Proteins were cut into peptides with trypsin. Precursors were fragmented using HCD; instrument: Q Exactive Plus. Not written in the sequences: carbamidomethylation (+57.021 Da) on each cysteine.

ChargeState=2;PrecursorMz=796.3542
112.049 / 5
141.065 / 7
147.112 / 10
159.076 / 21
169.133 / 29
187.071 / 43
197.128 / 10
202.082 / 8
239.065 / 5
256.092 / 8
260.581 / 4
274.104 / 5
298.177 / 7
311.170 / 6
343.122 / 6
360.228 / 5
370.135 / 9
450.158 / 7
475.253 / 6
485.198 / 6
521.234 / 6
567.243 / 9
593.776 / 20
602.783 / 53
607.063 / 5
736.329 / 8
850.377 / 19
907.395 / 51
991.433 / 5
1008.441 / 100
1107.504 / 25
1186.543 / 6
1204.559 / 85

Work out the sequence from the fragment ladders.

At charge 2+, a precursor m/z of 796.3542 gives a neutral mass of 1590.694 Da.

y series, read from the C-terminus, starting from water plus a proton (19.018):
y1 147.112: +128.094 = K
y3 360.228: +213.116 = possibly G + R, or N + V
y4 475.253: +115.025 = D
y6 736.329: +261.076 = possibly C(+57.02) + T, or M(+15.99) + N
y7 850.377: +114.048 = N
y8 907.395: +57.018 = G
y9 1008.441: +101.046 = T
y10 1107.504: +99.063 = V
y11 1204.559: +97.055 = P
Last y -> MH+ (whole peptide): 387.14 = a stretch that the mass alone does not identify

b ladder, read from the N-terminal end, beginning with a proton (1.007):
b ion 187.071: +186.064 = possibly W, or A + D, or E + G
b ion 274.104: +87.033 = S
b ion 485.198: +211.094 = possibly N + P

Joining the ladders at b 274.104 and y 1204.559: 114.05 = N

From these steps alone: (186.064 Da)SNPVTGN(261.076 Da)D(213.116 Da)K.

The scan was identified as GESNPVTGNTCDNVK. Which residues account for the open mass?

186.064 Da is GE, whose residues add up to 186.064.
261.076 Da is TC[Carbamidomethyl], whose residues add up to 261.078.
213.116 Da is NV, whose residues add up to 213.111.
Peptide mass: 1590.694 Da (calculated).

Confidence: confident, 99%
Fragment annotation: y1 147.11, a2 159.08, internal PV-CO 169.13, b2 187.07, internal PV 197.13, internal SN 202.08, b3-H2O 256.09, b3 274.10, internal PVT 298.18, internal NPV 311.17, y3 360.23, b4-H2O 370.14, y4 475.25, b5 485.20, b6-NH3 567.24, y11-H2O++ 593.78, y11++ 602.78, y6 736.33, y7 850.38, y8 907.40, y9 1008.44, y10 1107.50, y11-H2O 1186.54, y11 1204.56